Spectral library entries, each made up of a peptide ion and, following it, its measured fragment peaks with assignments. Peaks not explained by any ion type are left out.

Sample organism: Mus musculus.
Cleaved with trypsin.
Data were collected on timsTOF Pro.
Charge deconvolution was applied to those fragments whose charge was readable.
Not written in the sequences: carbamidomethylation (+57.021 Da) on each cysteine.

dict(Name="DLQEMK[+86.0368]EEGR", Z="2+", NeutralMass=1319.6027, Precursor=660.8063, mz=np.array([357.17, 361.18, 389.14, 486.22, 490.22, 589.26, 617.26, 704.35, 814.37, 817.39, 831.39, 835.39, 960.44, 964.44, 1074.48, 1089.47, 1092.50, 1205.57, 1320.61]), h=np.array([10, 4, 1, 16, 16, 2, 14, 40, 2, 2, 4, 37, 5, 58, 20, 3, 59, 5, 100]), ann=["b3", "y3", "int QEM", "b4", "y4", "a5", "b5", "y5", "b6-NH3", "y6-H2O", "b6", "y6", "b7", "y7", "y8-H2O", "b8", "y8", "y9", "prec"])
Conf.: fairly high, 90%